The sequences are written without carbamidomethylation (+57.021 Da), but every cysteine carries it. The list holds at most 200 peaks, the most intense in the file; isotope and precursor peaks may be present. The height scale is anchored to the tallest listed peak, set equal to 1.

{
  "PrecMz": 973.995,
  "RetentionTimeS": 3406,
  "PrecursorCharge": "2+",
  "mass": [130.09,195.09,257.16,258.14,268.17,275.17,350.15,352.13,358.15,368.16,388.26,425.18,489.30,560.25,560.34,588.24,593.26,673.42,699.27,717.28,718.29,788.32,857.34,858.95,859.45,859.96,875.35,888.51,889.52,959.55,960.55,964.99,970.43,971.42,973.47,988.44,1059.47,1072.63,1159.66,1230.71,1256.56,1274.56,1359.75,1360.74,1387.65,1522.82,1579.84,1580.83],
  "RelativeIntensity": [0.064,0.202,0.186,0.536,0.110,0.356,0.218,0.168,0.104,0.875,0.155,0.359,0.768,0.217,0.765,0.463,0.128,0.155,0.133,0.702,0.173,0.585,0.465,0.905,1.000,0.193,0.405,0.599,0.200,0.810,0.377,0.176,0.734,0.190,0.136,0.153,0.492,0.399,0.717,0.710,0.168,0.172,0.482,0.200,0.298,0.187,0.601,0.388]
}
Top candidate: TEHGYEASIAGSAIATLQK
Match probability: 0.99
Chemical formula: C84H135N23O30
Share of listed intensity explained: 98%
Protein: Titin (Ttn, A2ASS6)
Position in protein: 827-845
Observed mass: 1945.975 Da
Order taken from the database: T1-E2, G11-A13, Q18-K19
Fragment annotation: 130.09 y1-NH3, 195.09 internal HG, 257.16 y2-H2O, 258.14 y2-NH3, 275.17 y2, 350.15 b3-H2O, 358.15 internal HGY, 368.16 b3, 388.26 y3, 425.18 b4, 489.30 y4, 560.25 a5, 560.34 y5, 588.24 b5, 593.26 b12-H2O²⁺, 673.42 y6, 699.27 b6-H2O, 717.28 b6, 718.29 b6 isotope, 788.32 b7, 857.34 b8-H2O, 858.95 y17²⁺, 859.45 y17²⁺ isotope, 859.96 y17²⁺ 2nd isotope, 875.35 b8, 888.51 y9, 889.52 y9 isotope, 959.55 y10, 960.55 y10 isotope, 964.99 parent-H2O²⁺, 970.43 b9-H2O, 971.42 b9-H2O isotope, 988.44 b9, 1059.47 b10, 1072.63 y11, 1159.66 y12, 1230.71 y13, 1256.56 b13-H2O, 1274.56 b13, 1359.75 y14, 1360.74 y14 isotope, 1387.65 b14, 1522.82 y15, 1579.84 y16, 1580.83 y16 isotope

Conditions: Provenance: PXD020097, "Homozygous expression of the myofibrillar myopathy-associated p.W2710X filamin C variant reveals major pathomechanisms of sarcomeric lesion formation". Taxonomy: Mus musculus. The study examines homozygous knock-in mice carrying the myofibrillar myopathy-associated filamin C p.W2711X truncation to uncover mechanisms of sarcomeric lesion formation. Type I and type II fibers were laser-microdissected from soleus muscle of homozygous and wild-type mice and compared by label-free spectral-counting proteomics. Sample details: material: soleus muscle fiber sarcoplasm, laser-microdissected; extract: tryptic digest. Peptides were generated by digestion with trypsin. The data come from Q Exactive.